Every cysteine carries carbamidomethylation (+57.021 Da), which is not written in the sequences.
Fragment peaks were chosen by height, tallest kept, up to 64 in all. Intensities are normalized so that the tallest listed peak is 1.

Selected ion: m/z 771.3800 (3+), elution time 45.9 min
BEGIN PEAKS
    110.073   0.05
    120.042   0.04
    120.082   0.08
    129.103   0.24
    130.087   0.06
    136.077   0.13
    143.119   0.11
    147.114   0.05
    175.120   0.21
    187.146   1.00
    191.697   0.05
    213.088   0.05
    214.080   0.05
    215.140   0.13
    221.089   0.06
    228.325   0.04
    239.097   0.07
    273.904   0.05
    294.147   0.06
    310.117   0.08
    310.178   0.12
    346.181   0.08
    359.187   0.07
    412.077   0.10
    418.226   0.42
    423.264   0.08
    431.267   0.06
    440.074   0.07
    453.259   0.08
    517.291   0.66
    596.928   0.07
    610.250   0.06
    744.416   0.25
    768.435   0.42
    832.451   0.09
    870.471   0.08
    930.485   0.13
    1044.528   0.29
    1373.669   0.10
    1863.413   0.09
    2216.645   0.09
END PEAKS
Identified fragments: 110.07 Imm-H; 175.12 y1; 310.12 int(GDH); 418.23 y3; 517.29 y4; 744.42 y6; 930.49 y8; 1044.53 y9
First choice: (+43.01)-TICVGDHIESINGENIVGWR
Match confidence: probable, 90%
Could also be: nothing close
Precursor error: +7.2 ppm | Bond coverage: 6 of 19 | Protein: PDZ domain-containing protein GIPC2 (GIPC2, Q8TF65) | Position in protein: 155-174 | Taxon: Homo sapiens | Observed mass: 2311.118 Da

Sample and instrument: The sample was sourced from Homo sapiens. Proteins were subjected to digestion with trypsin. Fragmentation was carried out by HCD.